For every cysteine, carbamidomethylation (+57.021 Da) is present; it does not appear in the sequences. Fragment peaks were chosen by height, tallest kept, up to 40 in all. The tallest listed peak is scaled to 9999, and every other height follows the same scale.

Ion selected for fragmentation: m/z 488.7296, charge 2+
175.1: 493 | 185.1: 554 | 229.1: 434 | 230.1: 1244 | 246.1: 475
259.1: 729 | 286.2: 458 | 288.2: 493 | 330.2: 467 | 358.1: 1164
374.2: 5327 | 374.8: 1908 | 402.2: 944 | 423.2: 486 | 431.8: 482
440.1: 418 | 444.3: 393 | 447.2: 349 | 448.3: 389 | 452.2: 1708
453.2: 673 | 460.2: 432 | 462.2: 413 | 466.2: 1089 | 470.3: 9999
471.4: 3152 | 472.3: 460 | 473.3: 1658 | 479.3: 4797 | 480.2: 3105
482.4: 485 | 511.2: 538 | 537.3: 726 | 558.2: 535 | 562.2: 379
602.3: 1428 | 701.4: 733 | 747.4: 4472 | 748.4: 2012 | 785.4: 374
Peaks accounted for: 374.2 (y6(2+)) | 479.3 (parent-H2O(2+)) | 747.4 (y6) | 748.4 (y6 13C) | 230.1 (b2) | 466.2 (y3) | 537.3 (y4) | 511.2 (b5) | 175.1 (y1) | 423.2 (b4-NH3) | 431.8 (y7(2+)) | 286.2 (y2-NH3) | 440.1 (b4) | 785.4 (b7-NH3)
Sequences that fit: {"NDPLAM[Dioxidation]QR": "90%"}
Calculated mass: 975.4444 Da | Precursor mass error: +0.3 ppm | Cleavages seen: 5 of 7 | Protein match: Chaperone protein DnaK (dnaK, P0A6Z0) | Protein's organism: Escherichia coli | Precursor neutral mass: 975.445 Da | Stretches of unproven order: P3-L4, M6-Q7

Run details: This one is from Escherichia coli. Conditions of this sample: method: C18 nanoLC, Orbitrap Fusion Lumos, positive mode, DDA CID. The protein sample was treated with trypsin for digestion. Ion dissociation was performed by CID. Fragment tolerance: 0.5 m/z.